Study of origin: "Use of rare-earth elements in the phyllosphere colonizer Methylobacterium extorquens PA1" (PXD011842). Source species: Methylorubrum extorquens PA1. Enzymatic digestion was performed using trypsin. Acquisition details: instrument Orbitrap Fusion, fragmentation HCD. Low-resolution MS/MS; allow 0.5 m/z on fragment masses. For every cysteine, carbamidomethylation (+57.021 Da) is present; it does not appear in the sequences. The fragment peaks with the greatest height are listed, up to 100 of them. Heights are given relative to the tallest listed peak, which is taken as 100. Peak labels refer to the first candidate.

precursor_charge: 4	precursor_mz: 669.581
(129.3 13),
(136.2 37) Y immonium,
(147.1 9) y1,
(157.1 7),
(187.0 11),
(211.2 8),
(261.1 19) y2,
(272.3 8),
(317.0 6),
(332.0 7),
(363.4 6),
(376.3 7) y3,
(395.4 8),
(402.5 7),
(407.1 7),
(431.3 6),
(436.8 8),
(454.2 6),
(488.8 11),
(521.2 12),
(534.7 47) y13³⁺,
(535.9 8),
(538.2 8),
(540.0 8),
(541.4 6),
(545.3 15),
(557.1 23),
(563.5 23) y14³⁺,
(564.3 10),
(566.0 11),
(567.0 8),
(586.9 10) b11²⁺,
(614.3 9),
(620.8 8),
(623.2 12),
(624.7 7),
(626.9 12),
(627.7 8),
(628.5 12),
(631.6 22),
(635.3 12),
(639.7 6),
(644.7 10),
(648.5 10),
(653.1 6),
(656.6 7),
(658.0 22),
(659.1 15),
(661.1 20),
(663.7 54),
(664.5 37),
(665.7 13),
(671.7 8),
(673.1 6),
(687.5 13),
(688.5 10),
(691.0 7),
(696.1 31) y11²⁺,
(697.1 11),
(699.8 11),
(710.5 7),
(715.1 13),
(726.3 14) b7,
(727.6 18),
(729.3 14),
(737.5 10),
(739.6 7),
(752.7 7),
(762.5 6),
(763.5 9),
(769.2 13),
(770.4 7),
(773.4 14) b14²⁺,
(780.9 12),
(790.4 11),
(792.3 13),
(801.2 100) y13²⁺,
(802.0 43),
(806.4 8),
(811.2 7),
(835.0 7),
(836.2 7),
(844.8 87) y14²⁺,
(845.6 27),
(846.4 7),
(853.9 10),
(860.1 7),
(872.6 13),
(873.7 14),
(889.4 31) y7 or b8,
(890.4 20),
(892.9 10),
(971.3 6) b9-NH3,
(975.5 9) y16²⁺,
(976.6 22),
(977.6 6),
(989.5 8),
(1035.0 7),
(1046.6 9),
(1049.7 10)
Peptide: VPDNNADYVSPLEMLKELRDDNK (prob. 99%)
PTMs: none | Molecular formula: C114H183N31O41S | Calculated mass: 2674.2908 Da | Backbone bonds with an ion: 9 of 22 | Measured neutral mass: 2674.295 Da